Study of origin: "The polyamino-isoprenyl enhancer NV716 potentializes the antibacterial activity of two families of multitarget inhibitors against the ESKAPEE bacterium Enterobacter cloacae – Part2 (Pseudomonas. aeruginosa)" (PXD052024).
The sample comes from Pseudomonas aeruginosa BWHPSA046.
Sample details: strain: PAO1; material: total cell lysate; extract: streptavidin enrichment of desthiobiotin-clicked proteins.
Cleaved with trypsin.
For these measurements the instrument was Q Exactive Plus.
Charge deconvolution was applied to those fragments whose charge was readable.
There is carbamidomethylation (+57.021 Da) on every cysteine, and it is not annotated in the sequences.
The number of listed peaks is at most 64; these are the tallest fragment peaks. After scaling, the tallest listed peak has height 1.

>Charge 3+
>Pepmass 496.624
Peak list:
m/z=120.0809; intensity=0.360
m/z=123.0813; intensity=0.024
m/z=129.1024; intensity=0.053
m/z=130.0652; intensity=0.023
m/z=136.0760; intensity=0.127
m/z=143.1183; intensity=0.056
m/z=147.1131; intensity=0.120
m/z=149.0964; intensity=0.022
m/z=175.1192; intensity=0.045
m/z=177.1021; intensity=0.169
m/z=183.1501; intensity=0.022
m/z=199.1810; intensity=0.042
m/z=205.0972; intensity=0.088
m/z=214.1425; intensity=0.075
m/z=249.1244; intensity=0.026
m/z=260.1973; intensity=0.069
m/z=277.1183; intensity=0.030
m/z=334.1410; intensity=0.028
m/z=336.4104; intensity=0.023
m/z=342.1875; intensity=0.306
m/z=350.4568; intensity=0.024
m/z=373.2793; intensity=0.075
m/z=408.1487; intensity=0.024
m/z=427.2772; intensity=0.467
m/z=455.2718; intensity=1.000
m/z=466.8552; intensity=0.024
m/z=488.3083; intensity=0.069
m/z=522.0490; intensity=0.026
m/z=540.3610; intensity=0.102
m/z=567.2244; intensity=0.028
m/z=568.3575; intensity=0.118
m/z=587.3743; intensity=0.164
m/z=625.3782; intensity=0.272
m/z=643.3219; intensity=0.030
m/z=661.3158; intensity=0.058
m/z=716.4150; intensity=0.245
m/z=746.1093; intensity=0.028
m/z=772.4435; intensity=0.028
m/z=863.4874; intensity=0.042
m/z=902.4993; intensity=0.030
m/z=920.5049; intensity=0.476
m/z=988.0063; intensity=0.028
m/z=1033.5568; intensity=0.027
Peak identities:
* 147.1131 = y(1)
* 260.1973 = y(2)
* 373.2793 = y(3)
* 488.3083 = y(4)
* 587.3743 = y(5)
* 716.4150 = y(6)
* 863.4874 = y(7)
* 920.5049 = y(8)
* 342.1875 = b(3)
* 455.2718 = b(4)
* 568.3575 = b(5)
* 625.3782 = b(6)
* 772.4435 = b(7)
* 129.1024 = y(1)-H2O
* 902.4993 = y(8)-H2O
* 427.2772 = a(4)
* 540.3610 = a(5)
* 177.1021 = GF-CO internal
* 205.0972 = GF internal
* 249.1244 = FE-CO internal
* 277.1183 = FE internal
* 334.1410 = GFE internal
* 120.0809 = imm(F)
What it could be:
- RGQIIGFEVDLLK - 99%
Mods: none
Formula: C68H114N18O19
Intensity explained: 85%
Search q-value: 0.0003
Observed mass: 1486.850 Da
Residues the ladder does not order: R1-Q3